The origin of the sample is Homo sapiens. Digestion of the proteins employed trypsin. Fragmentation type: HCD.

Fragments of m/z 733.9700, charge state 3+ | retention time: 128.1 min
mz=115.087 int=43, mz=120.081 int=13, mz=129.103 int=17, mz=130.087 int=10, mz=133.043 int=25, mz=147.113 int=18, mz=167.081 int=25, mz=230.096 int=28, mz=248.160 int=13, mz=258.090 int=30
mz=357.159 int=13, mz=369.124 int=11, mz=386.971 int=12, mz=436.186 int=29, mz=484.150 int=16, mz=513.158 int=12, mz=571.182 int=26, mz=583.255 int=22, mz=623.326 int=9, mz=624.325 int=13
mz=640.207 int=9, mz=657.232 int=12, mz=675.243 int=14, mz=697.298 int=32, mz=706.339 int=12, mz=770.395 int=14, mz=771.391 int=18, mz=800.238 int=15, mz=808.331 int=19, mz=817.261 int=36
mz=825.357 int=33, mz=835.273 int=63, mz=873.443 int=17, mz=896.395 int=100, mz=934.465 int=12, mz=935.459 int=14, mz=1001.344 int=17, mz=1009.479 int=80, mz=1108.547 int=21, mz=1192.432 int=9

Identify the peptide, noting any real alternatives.
QPC(+57.02)DSSC(+57.02)PC(+57.02)VIAQNFC(+57.02)EK
Estimated probability: 0.99

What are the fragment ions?
120.081 immonium F
129.103 y1-H2O
130.087 y1-NH3
133.043 immonium C(cam)
147.113 y1
230.096 int. PC(+57.02)-CO
258.090 int. PC(+57.02)
357.159 int. PC(+57.02)V
369.124 b3-NH3
436.186 y3
484.150 b4-NH3
571.182 b5-NH3
583.255 y4
657.232 b6-H2O
675.243 b6
697.298 y5
808.331 y6-NH3
817.261 b7-H2O
825.357 y6
835.273 b7
896.395 y7
1009.479 y8
1108.547 y9

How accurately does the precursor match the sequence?
Expected m/z 733.9691; deviation +1.3 ppm.

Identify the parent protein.
Histone-lysine N-methyltransferase EZH2 (EZH2, Q15910), residues 528 to 545.

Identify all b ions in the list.
b6 and b7.

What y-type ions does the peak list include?
y1, y3, y4, y5, y6, y7, y8 and y9.